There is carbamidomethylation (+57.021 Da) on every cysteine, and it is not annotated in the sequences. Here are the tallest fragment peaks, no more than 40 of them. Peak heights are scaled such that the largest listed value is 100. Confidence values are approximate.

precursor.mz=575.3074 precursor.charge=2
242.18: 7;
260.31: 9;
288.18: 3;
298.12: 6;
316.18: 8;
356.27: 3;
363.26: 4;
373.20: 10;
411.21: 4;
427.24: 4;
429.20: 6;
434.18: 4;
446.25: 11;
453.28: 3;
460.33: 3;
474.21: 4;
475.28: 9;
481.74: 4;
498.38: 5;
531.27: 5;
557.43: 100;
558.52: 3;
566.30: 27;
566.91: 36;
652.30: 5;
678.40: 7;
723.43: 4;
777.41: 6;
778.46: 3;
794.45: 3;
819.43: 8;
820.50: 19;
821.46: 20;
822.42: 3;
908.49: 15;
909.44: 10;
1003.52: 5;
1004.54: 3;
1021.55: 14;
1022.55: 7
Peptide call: KLTEFGTPEK
Confidence: confident, 99%
Precursor mass error: -6.5 ppm
Intensity explained: 29%
Backbone bonds with an ion: 6 of 9
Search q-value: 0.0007
Organism: Prymnesium parvum
Annotation: b2 = 242.18; y3-NH3 = 356.27; y3 = 373.20; y4 = 474.21; y5 = 531.27; parent-H2O++ = 566.30; y6 = 678.40; b7 = 777.41; b7 iso1 = 778.46; y8 = 908.49; y8 iso1 = 909.44; y9 = 1021.55; y9 iso1 = 1022.55

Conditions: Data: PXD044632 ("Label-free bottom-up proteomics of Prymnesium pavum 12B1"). The sample originates from Prymnesium parvum. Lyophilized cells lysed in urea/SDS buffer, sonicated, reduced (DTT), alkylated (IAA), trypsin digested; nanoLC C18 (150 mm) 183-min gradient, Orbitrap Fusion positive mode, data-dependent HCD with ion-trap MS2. Sample conditions: strain: 12B1; material: lyophilized cell pellet; extract: tryptic peptides (urea/SDS lysate). Peptides were generated by digestion with trypsin. Instrument = Orbitrap Fusion; fragmentation = CID. Expect fragment mass errors of up to 0.5 m/z.